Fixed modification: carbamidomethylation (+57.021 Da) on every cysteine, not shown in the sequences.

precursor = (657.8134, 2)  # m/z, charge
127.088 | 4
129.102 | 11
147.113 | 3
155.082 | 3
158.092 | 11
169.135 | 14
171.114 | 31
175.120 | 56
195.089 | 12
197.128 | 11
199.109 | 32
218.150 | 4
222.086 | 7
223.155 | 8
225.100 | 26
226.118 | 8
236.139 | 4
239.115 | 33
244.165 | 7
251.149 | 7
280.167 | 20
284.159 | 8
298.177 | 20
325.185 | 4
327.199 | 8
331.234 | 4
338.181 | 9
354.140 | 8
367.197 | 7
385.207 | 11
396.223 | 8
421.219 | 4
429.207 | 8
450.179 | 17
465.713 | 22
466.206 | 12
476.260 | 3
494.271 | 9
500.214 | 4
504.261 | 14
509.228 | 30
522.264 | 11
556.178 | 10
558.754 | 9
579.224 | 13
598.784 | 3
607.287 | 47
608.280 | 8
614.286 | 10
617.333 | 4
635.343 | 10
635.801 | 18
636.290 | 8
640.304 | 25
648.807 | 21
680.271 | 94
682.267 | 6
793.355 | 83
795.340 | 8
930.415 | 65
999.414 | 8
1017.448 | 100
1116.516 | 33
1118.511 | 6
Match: TPVSHITECDR, 0.99
Chemical formula: C53H87N17O20S
Calculated monoisotopic mass: 1313.6034 Da
Intensity explained: 70%
Peak assignments: 175.120 y1 | 450.179 y3 | 579.224 y4 | 680.271 y5 | 793.355 y6 | 930.415 y7 | 465.713 y7++ | 1017.448 y8 | 509.228 y8++ | 1116.516 y9 | 607.287 y10++ | 199.109 b2 | 298.177 b3 | 385.207 b4 | 158.092 y1-NH3 | 280.167 b3-H2O | 367.197 b4-H2O | 504.261 b5-H2O | 171.114 a2 | 648.807 prec-H2O++ | 169.135 int(PV-CO) | 197.128 int(PV) | 225.100 int(SH) | 421.219 int(PVSH)

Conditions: The sample under study is from Arabidopsis thaliana. The protease here was trypsin. These spectra were measured on Q Exactive.